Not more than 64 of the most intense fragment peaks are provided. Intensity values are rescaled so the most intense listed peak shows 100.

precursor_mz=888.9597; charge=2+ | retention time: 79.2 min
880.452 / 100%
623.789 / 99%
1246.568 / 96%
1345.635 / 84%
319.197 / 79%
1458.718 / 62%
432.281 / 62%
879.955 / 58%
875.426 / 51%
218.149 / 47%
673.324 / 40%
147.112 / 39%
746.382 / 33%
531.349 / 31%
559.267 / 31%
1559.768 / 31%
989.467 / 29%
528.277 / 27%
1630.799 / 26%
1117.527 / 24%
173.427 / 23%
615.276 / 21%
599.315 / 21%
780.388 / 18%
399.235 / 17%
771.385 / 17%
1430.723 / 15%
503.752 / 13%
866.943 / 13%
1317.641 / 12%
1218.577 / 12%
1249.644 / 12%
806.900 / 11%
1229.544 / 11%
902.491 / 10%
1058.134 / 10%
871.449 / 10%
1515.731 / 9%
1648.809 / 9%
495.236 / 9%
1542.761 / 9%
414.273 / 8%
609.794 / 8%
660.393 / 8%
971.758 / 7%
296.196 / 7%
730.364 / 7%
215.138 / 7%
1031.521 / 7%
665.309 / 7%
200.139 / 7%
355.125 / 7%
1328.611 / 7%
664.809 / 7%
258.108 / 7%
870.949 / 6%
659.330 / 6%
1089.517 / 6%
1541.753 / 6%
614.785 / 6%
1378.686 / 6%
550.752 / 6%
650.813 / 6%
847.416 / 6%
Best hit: RLEEAFENQEVLTAK, 99%
Calculated monoisotopic mass: 1775.9054 Da; Precursor mass error: -0.3 ppm
Annotation:
- 147.112: y(1)
- 200.139: y(2)-H2O
- 215.138: int. LT
- 218.149: y(2)
- 258.108: int. QE
- 319.197: y(3)
- 399.235: b(3)
- 414.273: y(4)-H2O
- 432.281: y(4)
- 495.236: b(8) 2+
- 528.277: b(4)
- 531.349: y(5)
- 550.752: b(9)-NH3 2+
- 559.267: b(9) 2+
- 599.315: b(5)
- 614.785: b(10)-H2O 2+
- 615.276: b(10)-NH3 2+
- 623.789: b(10) 2+
- 660.393: y(6)
- 664.809: b(11)-NH3 2+
- 665.309: b(11)-NH3 2+ M+1
- 673.324: b(11) 2+
- 746.382: b(6)
- 771.385: b(13)-H2O 2+
- 780.388: b(13) 2+
- 806.900: b(14)-H2O 2+
- 875.426: b(7)
- 879.955: precursor-H2O 2+
- 880.452: precursor-NH3 2+
- 902.491: y(8)
- 989.467: b(8)
- 1117.527: b(9)
- 1218.577: a(10)
- 1229.544: b(10)-NH3
- 1246.568: b(10)
- 1249.644: y(11)
- 1317.641: a(11)
- 1328.611: b(11)-NH3
- 1345.635: b(11)
- 1378.686: y(12)
- 1430.723: a(12)
- 1458.718: b(12)
- 1541.753: b(13)-H2O
- 1542.761: b(13)-H2O M+1
- 1559.768: b(13)
- 1630.799: b(14)

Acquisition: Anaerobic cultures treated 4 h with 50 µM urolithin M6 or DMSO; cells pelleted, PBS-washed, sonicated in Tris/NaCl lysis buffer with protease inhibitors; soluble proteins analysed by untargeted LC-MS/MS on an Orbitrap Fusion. Recorded for this sample: material: cell lysate; treatment: vehicle (DMSO); time: 4 h. Peptides were produced with trypsin as the protease. The instrument in this experiment was Orbitrap Fusion.